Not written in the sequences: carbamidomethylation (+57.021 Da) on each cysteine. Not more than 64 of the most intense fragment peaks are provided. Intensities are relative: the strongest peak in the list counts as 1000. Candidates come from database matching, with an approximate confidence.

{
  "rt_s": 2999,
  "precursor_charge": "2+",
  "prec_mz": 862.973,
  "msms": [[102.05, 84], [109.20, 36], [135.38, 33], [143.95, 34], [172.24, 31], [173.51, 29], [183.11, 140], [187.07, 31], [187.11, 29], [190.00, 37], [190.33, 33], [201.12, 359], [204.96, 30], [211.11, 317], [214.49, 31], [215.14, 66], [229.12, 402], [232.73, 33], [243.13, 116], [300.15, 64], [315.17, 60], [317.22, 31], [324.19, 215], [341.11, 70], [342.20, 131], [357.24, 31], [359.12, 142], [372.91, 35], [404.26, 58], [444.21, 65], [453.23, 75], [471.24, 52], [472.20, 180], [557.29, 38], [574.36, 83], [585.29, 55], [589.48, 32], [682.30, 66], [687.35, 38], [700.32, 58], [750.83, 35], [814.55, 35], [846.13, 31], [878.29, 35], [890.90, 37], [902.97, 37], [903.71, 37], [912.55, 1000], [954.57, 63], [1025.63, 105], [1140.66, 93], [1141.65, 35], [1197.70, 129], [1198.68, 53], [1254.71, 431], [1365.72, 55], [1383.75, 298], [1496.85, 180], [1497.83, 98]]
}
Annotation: y_9 (912.55), y_13 (1254.71), b_2 (229.12), a_2 (201.12), b_2-H2O (211.11), y_14 (1383.75), b_3-H2O (324.19), y_15 (1496.85), internal-EGGD (359.12), b_3 (342.20), y_12 (1197.70), internal-LE (243.13), y_10 (1025.63), y_11 (1140.66), a_1 (102.05), y_6 (574.36), b_4-H2O (453.23), b_7-H2O (682.30), internal-LE-CO (215.14), internal-GLSG (315.17), b_7 (700.32), y_4 (404.26), y_14-H2O (1365.72), b_6 (585.29), b_4 (471.24), a_6 (557.29), y_3 (317.22)
Leading candidate: [+42.0106]-SVLEGGDIPLQGLSGLK
Conf.: 99%
Backbone bonds with an ion: 10 of 16; From protein: Sorbin and SH3 domain-containing protein 1 (SORBS1, Q9BX66); Residues: 684-700; Organism: Homo sapiens; Measured neutral mass: 1723.931 Da

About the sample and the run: Sampled organism(s): Homo sapiens. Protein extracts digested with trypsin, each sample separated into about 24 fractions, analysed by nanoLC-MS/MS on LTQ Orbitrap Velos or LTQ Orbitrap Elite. The peptides result from digestion with trypsin. Fragmentation was done with HCD.